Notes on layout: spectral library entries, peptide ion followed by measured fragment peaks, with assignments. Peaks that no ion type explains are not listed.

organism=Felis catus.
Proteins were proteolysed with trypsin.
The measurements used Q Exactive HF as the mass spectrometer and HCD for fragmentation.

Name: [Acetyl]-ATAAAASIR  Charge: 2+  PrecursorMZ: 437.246
74.061 10 imm T
86.097 100 imm L/I
175.119 4 y1
197.093 6 b2-18
215.104 5 b2
258.145 14 a3
268.129 5 b3-18
286.140 10 b3
517.310 5 y5
588.347 9 y6
659.382 2 y7
Confidence in the match: 0.95